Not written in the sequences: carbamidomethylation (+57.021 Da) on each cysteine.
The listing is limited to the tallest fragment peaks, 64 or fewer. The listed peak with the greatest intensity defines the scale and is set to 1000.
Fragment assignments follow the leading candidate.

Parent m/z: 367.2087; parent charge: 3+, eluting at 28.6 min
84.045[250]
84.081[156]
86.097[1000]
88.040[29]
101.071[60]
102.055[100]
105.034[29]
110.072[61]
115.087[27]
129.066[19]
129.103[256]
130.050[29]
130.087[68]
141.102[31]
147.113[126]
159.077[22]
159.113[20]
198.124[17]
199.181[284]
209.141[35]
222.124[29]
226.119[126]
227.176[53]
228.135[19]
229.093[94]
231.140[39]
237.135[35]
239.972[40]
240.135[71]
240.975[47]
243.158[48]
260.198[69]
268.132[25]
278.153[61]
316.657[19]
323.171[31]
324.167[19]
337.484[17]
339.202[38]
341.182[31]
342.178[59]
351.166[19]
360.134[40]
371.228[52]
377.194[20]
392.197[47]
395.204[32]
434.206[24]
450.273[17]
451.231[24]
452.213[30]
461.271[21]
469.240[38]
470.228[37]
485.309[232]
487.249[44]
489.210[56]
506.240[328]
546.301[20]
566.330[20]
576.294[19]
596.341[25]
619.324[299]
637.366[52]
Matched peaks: 84.05 is imm. E-H2O | 84.08 is imm. K-NH3 | 86.10 is imm. L/I | 101.07 is a1 | 102.06 is imm. E | 129.10 is y1-H2O | 130.09 is y1-NH3 | 147.11 is y1 | 240.14 is b2-NH3 | 243.16 is y4(2+) | 260.20 is y2 | 339.20 is internal-PQI | 341.18 is b3-NH3 | 371.23 is y3-NH3 | 469.24 is b4-H2O | 470.23 is b4-NH3 | 485.31 is y4 | 487.25 is b4 | 596.34 is y5-NH3
Best hit: QKTEQPQIK
Chance of being right: 99%
Elemental formula: C47H82N14O16
Monoisotopic mass: 1098.6033 Da
Precursor error: +0.9 ppm
Matched intensity: 53%
Bond coverage: 4 of 8
Precursor neutral mass: 1098.604 Da
Stretches of unproven order: Q1-E4, P6-Q7

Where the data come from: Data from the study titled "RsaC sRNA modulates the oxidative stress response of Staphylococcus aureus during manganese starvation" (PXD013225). This sample is of Staphylococcus aureus origin. The study examines how the atypical small RNA RsaC of Staphylococcus aureus controls the oxidative stress response, manganese import and nutritional immunity. Label-free proteomics compared cytoplasmic proteins of tested strains grown for 6 h in BHI or in manganese-depleted (chelex-treated) BHI with or without added MnCl2. Sample details: material: cytoplasmic proteins; method: label-free nanoLC-MS/MS. Proteolysis was carried out with trypsin.